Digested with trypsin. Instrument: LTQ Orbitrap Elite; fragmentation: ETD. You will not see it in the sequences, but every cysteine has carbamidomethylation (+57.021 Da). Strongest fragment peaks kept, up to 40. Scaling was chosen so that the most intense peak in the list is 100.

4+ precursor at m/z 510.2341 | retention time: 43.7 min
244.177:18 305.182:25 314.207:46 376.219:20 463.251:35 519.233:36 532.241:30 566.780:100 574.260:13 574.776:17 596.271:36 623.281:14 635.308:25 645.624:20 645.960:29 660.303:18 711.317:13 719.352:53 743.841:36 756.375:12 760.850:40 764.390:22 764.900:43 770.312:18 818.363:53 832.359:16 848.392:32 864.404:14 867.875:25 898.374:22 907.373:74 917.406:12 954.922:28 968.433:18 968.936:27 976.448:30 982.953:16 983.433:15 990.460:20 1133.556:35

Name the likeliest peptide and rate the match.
{"STVASCM(+15.99)HRQETVDCLK": "99%"}

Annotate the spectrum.
z9 2+ (566.78), c8 (907.37), z6 (719.35), c14 2+ (818.36), c13 2+ (760.85), z4 (519.23), c10 2+ (596.27), z9+H (1133.56), c5 (463.25), z7 (848.39), z8 (976.45), c9 2+ (532.24), z16 3+ iso1 (645.96), c16 2+ (954.92), c3 (305.18), z10 2+ (635.31), z14 2+ (867.88), c15 2+ (898.37), c4 (376.22), z16 3+ (645.62), c7 (770.31), z2 (244.18), z13 2+ (832.36), c6 (623.28), c12 2+ (711.32), z15 2+ (917.41)